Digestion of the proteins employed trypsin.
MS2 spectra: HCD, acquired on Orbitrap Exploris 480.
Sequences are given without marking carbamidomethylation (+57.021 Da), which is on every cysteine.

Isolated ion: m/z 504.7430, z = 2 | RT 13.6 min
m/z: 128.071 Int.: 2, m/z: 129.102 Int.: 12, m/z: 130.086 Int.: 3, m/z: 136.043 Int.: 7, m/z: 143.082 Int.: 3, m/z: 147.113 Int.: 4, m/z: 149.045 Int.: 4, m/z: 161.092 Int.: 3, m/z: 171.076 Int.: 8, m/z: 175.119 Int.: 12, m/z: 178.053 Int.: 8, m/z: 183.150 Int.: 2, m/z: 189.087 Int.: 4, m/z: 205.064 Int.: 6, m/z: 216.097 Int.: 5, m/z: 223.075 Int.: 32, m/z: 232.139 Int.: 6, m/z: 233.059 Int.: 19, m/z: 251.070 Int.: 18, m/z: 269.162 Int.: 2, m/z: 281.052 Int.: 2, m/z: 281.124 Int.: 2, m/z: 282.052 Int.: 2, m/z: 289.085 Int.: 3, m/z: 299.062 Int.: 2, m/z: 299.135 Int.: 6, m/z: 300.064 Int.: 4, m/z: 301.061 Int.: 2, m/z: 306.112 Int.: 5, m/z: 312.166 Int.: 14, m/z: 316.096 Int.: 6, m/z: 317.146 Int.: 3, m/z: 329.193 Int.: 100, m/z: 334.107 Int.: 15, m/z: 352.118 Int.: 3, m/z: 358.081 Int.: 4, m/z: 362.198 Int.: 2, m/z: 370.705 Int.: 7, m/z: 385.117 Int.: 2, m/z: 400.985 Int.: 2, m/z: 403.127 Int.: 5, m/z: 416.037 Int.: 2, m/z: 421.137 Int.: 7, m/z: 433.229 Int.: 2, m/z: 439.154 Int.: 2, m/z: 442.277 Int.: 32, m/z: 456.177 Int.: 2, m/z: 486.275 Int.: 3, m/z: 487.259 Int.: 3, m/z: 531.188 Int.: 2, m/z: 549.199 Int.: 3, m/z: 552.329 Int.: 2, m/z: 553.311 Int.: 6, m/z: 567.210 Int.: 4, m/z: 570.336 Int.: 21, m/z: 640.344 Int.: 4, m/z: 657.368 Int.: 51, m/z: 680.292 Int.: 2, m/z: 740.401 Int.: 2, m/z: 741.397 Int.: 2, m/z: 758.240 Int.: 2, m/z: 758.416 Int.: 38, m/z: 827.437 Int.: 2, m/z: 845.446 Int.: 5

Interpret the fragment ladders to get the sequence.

With m/z 504.7430 and charge 2+, the precursor has a neutral mass of 1007.471 Da.

In the y series, reading runs from the C-terminus and begins at water plus a proton (19.018):
y1 175.119: +156.101 = R
y2 232.139: +57.020 = G
y3 329.193: +97.054 = P
y4 442.277: +113.084 = L/I
y5 570.336: +128.059 = Q
y6 657.368: +87.032 = S
y7 758.416: +101.048 = T
y8 845.446: +87.030 = S
Gap between the last y ion and the whole peptide (MH+): 163.03 = M(+31.99)

b ladder (N-terminus first), start = proton (1.007):
b(n) 251.070: +250.063 = residues left unassigned
b(n) 352.118: +101.048 = T
b(n) 439.154: +87.036 = S
b(n) 567.210: +128.056 = Q
b(n) 680.292: +113.082 = L/I
Delta mass, final b ion to full peptide (MH+ minus water): 310.18 = residues left unassigned

The matched sequence, M[+31.9898]STSQIPGR, has a theoretical mass of 1007.471 Da. The steps do not tell L from I, so the letters chosen there are not shown by the ladders.

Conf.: 90%
Peak annotations: y1 (175.119) | y2 (232.139) | y3 (329.193) | y4 (442.277) | y5 (570.336) | y6 (657.368) | y7 (758.416) | y8 (845.446) | b2 (251.070) | b3 (352.118) | b4 (439.154) | b5 (567.210) | b6 (680.292) | y3-NH3 (312.166) | y5-NH3 (553.311) | y6-NH3 (640.344) | y7-H2O (740.401) | y7-H2O 2+ (370.705) | y8-H2O (827.437) | b2-H2O (233.059) | b3-H2O (334.107) | b4-H2O (421.137) | b5-H2O (549.199) | a1 (136.043) | a2 (223.075) | internal-ST-CO (161.092) | internal-ST-H2O (171.076) | internal-ST (189.087) | internal-SQ (216.097) | internal-TSQ-H2O (299.135) | internal-TSQ (317.146)